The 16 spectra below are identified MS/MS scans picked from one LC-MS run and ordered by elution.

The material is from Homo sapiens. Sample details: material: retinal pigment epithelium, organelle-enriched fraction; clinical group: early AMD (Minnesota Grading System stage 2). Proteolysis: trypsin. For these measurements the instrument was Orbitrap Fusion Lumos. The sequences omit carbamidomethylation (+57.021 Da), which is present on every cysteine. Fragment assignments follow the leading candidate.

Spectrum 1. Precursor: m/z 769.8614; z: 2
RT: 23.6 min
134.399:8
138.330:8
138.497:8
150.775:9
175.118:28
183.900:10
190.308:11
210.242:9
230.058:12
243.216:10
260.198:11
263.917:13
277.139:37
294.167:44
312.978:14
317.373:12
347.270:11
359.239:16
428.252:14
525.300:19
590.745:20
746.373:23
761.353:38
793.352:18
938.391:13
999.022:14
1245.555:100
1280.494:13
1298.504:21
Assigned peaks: y1 at 175.118, y3 at 359.239, y6 at 746.373, y11 at 1245.555, b2 at 294.167, b7 at 793.352, b10++ at 590.745, b2-NH3 at 277.139, prec-NH3++ at 761.353
Proposed peptides:
- HRPSEADEEELAR	0.90
Backbone bonds with an ion: 4 of 12; Precursor neutral mass: 1537.708 Da

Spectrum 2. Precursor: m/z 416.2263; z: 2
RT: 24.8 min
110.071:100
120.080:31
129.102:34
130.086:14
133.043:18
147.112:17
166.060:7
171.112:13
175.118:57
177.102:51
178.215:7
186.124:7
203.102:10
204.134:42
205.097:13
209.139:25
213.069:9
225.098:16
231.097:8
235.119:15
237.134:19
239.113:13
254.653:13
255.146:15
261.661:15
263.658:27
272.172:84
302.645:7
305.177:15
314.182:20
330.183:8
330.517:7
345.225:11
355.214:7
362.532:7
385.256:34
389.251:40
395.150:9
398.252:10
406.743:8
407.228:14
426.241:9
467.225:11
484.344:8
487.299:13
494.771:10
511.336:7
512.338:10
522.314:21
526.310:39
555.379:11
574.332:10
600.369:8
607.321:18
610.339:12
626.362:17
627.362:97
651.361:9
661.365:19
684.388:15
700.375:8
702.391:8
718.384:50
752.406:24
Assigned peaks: y1 at 175.118, y3 at 389.251, y4 at 526.310, y4++ at 263.658, y5 at 627.362, y5++ at 314.182, b2 at 205.097, y4-H2O++ at 254.653, y4-NH3++ at 255.146, y5-H2O++ at 305.177, a2 at 177.102, int TH at 239.113, H immonium at 110.071, F immonium at 120.080
Proposed peptides:
- GFTHTLR	0.85
- none of these	0.15
Backbone bonds with an ion: 4 of 6; Precursor neutral mass: 830.438 Da

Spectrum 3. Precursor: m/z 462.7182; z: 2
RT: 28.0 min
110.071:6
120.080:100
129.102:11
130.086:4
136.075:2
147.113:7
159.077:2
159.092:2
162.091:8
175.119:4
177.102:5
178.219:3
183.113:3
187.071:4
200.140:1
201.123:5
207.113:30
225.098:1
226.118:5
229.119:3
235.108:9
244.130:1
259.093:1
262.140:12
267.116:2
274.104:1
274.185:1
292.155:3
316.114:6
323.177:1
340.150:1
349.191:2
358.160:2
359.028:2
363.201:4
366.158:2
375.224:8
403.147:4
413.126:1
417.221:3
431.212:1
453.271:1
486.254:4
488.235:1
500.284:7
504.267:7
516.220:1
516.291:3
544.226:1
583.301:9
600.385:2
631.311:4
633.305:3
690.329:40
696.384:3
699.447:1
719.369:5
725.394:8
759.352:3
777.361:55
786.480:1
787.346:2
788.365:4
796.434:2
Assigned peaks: y1 at 147.113, y2 at 262.140, y3 at 375.224, y4 at 504.267, y5 at 633.305, y6 at 690.329, y7 at 777.361, b2 at 235.108, y1-H2O at 129.102, y1-NH3 at 130.086, y2-H2O at 244.130, y4-H2O at 486.254, y7-H2O at 759.352, a2 at 207.113, int GE-CO at 159.077, int GE at 187.071, int LD-CO at 201.123, int LD at 229.119, int EE at 259.093, int SGE at 274.104, int GEE at 316.114, int ELD-H2O at 340.150, int ELD at 358.160, int SGEE at 403.147, F immonium at 120.080
Proposed peptides:
- FSGEELDK	0.99
Backbone bonds with an ion: 7 of 7; Precursor neutral mass: 923.422 Da

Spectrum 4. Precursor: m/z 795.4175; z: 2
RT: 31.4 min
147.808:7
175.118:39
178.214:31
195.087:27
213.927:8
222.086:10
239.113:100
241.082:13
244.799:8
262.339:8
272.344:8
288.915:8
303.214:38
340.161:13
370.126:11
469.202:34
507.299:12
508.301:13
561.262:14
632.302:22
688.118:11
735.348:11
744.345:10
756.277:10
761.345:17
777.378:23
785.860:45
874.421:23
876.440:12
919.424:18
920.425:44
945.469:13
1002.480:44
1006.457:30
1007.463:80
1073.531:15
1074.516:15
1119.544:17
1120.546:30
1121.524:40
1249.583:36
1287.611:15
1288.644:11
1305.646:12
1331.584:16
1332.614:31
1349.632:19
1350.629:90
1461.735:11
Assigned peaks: y1 at 175.118, y2 at 303.214, y6 at 777.378, y7 at 876.440, y9 at 1121.524, y9++ at 561.262, y11 at 1305.646, y13 at 1461.735, b12 at 1287.611
Proposed peptides:
- KGVAINMVTEEDKR	0.99
Backbone bonds with an ion: 7 of 13; Precursor neutral mass: 1588.820 Da

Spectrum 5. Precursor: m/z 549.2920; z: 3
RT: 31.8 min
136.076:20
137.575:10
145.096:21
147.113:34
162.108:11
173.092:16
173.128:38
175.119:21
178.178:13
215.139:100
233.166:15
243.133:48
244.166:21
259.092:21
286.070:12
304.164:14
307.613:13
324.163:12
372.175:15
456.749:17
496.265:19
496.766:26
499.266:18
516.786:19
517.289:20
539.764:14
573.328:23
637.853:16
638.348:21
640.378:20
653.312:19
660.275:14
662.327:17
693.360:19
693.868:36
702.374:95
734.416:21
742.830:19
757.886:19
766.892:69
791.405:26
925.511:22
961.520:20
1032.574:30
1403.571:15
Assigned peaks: y1 at 147.113, y8 at 961.520, y9 at 1032.574, y9++ at 516.786, y10++ at 573.328, y11++ at 637.853, y12++ at 702.374, y13++ at 766.892, b2 at 243.133, b3 at 372.175, y12-H2O++ at 693.360, y13-H2O++ at 757.886, a2 at 215.139, int EE at 259.092, y9++ isotope at 517.289
Proposed peptides:
- LEEELANLKDESKK	0.99
Backbone bonds with an ion: 7 of 13; Precursor neutral mass: 1644.854 Da

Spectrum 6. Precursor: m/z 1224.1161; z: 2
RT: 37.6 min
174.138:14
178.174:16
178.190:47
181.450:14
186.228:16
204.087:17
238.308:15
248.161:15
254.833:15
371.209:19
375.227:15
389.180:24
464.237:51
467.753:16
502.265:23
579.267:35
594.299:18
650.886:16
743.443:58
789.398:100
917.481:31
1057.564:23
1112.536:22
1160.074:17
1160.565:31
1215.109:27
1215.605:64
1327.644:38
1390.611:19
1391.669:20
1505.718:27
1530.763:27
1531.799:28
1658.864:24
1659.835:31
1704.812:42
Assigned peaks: y2 at 248.161, y4 at 464.237, y5 at 579.267, y7 at 789.398, y8 at 917.481, y13 at 1505.718, y15 at 1704.812, y20++ at 1160.074, b6 at 743.443, b9 at 1057.564, b13 at 1530.763, b14 at 1658.864, b3-H2O at 371.209, prec-H2O++ at 1215.109, prec-NH3++ at 1215.605, int PYQL at 502.265
Proposed peptides:
- KPYQLIAQDNETEKPIDSETK	0.90
Backbone bonds with an ion: 9 of 20; Precursor neutral mass: 2446.218 Da

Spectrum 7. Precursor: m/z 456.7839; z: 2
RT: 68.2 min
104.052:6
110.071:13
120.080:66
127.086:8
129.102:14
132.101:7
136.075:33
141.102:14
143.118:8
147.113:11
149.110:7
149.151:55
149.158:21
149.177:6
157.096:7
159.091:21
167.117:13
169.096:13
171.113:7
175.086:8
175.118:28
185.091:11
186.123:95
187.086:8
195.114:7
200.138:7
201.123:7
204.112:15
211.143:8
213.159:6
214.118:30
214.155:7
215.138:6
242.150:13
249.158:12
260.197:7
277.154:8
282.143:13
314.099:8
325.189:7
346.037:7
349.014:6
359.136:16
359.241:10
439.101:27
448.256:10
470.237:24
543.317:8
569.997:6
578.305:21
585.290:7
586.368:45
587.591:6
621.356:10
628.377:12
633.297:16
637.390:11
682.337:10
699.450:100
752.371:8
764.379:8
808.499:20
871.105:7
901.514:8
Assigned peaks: y1 at 175.118, y3 at 359.241, y5 at 586.368, y6 at 699.450, b2 at 214.118, a2 at 186.123
Proposed peptides:
- NVLQVLAR	0.85
- none of these	0.15
Backbone bonds with an ion: 4 of 7; Precursor neutral mass: 911.553 Da

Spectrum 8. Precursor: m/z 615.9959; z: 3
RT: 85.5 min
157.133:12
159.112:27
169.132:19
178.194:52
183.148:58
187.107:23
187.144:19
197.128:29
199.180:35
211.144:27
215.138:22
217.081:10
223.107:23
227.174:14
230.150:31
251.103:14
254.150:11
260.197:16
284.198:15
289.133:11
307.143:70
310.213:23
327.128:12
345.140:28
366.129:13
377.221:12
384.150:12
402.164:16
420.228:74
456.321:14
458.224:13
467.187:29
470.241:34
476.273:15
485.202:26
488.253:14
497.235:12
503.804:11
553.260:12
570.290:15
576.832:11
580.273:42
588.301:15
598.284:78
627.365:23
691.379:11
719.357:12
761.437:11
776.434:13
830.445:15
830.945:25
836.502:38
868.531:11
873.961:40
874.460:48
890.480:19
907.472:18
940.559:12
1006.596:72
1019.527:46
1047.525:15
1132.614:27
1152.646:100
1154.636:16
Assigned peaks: y3 at 377.221, y5 at 627.365, y8 at 940.559, y10 at 1152.646, y10++ at 576.832, y14++ at 830.445, y15++ at 873.961, b2 at 187.107, b9++ at 497.235, y7-NH3 at 836.502, a2 at 159.112, y14++ isotope at 830.945, y15++ isotope at 874.460
Proposed peptides:
- VSYDTKPDSLLHLMVK	0.90
Backbone bonds with an ion: 7 of 15; Precursor neutral mass: 1844.966 Da

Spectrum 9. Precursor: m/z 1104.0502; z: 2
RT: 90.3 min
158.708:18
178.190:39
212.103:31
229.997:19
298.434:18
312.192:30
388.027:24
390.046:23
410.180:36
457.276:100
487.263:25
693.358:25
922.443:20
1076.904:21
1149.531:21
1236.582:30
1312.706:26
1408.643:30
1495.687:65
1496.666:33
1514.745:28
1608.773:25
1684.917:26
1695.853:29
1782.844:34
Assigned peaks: y10 at 1149.531, y11 at 1236.582, y13 at 1408.643, y14 at 1495.687, y15 at 1608.773, y17 at 1782.844, b3 at 312.192
Proposed peptides:
- TPLLSSLSATSNNSTVACIDR	0.90
Backbone bonds with an ion: 7 of 20; Precursor neutral mass: 2206.086 Da

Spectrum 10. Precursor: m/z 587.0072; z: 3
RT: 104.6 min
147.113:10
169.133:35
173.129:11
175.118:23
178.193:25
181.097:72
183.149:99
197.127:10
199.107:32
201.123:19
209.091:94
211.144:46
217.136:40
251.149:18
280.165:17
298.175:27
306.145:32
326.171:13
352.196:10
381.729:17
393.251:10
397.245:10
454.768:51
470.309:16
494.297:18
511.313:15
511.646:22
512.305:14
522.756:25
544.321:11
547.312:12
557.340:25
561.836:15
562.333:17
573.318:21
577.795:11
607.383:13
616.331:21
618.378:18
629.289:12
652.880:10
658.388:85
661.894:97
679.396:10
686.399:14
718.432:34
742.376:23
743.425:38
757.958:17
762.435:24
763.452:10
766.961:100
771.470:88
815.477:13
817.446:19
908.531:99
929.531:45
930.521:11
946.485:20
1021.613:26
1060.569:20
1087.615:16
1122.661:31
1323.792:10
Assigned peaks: y1 at 175.118, y4 at 470.309, y5 at 557.340, y6 at 658.388, y7 at 771.470, y8 at 908.531, y8++ at 454.768, y9 at 1021.613, y9++ at 511.313, y10 at 1122.661, y10++ at 561.836, y11++ at 618.378, y12++ at 661.894, y13++ at 718.432, y14++ at 766.961, y14+++ at 511.646, y15++ at 815.477, b14++ at 743.425, y12-H2O++ at 652.880, y14-H2O++ at 757.958, b2-H2O at 209.091, b3-H2O at 306.145, a2 at 199.107, int PV-CO at 169.133, int LS-CO at 173.129, int PL-CO at 183.149, int PV at 197.127, int LS at 201.123, int PL at 211.144, int IH at 251.149, int PLS-H2O at 280.165, int PLS at 298.175, int TIH at 352.196, int PLSLT at 512.305, y10++ isotope at 562.333
Proposed peptides:
- EPPLSLTIHLTSPVVR	0.99
Backbone bonds with an ion: 14 of 15; Precursor neutral mass: 1758.000 Da

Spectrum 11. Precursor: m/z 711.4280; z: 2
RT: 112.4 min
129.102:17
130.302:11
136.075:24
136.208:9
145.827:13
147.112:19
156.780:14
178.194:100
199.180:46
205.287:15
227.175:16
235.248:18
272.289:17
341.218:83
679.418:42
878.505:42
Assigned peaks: y1 at 147.112, y3 at 341.218, y6 at 679.418, y8 at 878.505, b2 at 227.175, y1-H2O at 129.102, a2 at 199.180
Proposed peptides:
- LLFGIAQPQLPPK	0.90
Backbone bonds with an ion: 5 of 12; Precursor neutral mass: 1420.841 Da

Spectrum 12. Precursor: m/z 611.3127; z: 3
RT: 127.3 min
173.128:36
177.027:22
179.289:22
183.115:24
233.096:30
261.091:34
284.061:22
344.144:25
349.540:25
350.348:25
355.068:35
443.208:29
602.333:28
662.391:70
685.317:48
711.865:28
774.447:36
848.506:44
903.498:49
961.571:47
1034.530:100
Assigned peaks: y6 at 774.447, y7 at 903.498, y8 at 1034.530, b3 at 344.144, b4 at 443.208, b6 at 685.317
Proposed peptides:
- VDEVNQIMETNLWLK	0.90
Backbone bonds with an ion: 6 of 14; Precursor neutral mass: 1830.916 Da

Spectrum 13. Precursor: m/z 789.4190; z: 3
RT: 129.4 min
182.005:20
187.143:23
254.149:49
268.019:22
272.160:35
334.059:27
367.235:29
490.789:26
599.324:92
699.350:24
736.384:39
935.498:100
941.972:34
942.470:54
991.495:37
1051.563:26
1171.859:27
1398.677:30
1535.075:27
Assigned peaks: y5 at 599.324, y6 at 736.384, y12++ at 699.350, y17++ at 941.972, b3 at 272.160, b3-H2O at 254.149, b4-H2O at 367.235, y17++ isotope at 942.470
Proposed peptides:
- GLTIVGSVLEGTFLENHPQAQR	0.90
Backbone bonds with an ion: 5 of 21; Precursor neutral mass: 2365.235 Da

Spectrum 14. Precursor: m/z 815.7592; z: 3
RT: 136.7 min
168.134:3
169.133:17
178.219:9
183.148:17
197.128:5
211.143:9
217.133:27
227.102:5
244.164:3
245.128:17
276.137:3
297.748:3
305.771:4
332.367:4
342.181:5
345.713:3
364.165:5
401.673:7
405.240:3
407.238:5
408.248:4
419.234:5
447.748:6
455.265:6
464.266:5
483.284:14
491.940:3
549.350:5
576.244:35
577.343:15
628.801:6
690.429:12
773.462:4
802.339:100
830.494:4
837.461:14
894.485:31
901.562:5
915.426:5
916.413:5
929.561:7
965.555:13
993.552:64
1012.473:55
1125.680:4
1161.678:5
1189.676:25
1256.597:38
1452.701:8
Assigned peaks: y3 at 364.165, y5 at 576.244, y7 at 802.339, y7++ at 401.673, y8 at 915.426, y9 at 1012.473, y11 at 1256.597, y11++ at 628.801, y13 at 1452.701, b4 at 407.238, b5 at 464.266, b6 at 577.343, b7 at 690.429, b7++ at 345.713, b8 at 837.461, b8++ at 419.234, b9 at 894.485, b9++ at 447.748, b10 at 993.552, b12 at 1189.676, b8-CH4SO at 773.462, b10-CH4SO at 929.561, b12-CH4SO at 1125.680, a6 at 549.350, a10 at 965.555, a12 at 1161.678, int VP-CO at 169.133, int PI-CO at 183.148, int VP at 197.128, int PI at 211.143, int PF-CO at 217.133, int PE at 227.102, int PF at 245.128, int PFP at 342.181, int PFPI at 455.265
Proposed peptides:
- AVVHGILM[Oxidation]GVPVPFPIPEPDGCK	0.99
Backbone bonds with an ion: 13 of 22; Precursor neutral mass: 2444.256 Da

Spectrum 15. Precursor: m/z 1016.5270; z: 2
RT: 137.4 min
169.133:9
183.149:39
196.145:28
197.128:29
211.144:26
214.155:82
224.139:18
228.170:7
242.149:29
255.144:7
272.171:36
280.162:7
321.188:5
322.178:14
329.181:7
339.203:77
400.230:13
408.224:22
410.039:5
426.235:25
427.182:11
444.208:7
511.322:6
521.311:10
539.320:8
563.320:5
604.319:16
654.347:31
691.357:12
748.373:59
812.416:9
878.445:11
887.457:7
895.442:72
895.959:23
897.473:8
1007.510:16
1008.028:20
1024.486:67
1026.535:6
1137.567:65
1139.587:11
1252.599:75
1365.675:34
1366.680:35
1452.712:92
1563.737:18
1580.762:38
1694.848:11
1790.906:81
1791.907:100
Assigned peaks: y2 at 272.171, y3 at 400.230, y5 at 604.319, y6 at 691.357, y7 at 748.373, y8 at 895.442, y9 at 1024.486, y10 at 1137.567, y11 at 1252.599, y12 at 1365.675, y13 at 1452.712, y14 at 1580.762, y16 at 1790.906, y16++ at 895.959, b2 at 242.149, b3 at 339.203, y2-NH3 at 255.144, y14-NH3 at 1563.737, b2-H2O at 224.139, b3-H2O at 321.188, b3-NH3 at 322.178, b5-NH3 at 563.320, a2 at 214.155, int IP-CO at 183.149, int IP at 211.144, int LQS at 329.181, int PLQS at 426.235, int QSLD at 444.208, int PLQSL at 539.320, int PLQSLD at 654.347, y12 isotope at 1366.680, y16 isotope at 1791.907
Proposed peptides:
- QIPLQSLDLEFGSGFQPR	0.99
Backbone bonds with an ion: 14 of 17; Precursor neutral mass: 2031.039 Da

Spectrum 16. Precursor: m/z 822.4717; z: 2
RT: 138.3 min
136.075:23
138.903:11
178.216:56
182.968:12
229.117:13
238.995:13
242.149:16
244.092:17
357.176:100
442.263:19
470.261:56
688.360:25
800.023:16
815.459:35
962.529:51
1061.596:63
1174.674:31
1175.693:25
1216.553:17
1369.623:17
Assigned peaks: y7 at 815.459, y8 at 962.529, y9 at 1061.596, y10 at 1174.674, b2 at 229.117, b3 at 357.176, b4 at 470.261, a4 at 442.263, int QL at 242.149, int DQ at 244.092
Proposed peptides:
- IDQLIVFGEQLIQK	0.90
Backbone bonds with an ion: 6 of 13; Precursor neutral mass: 1642.929 Da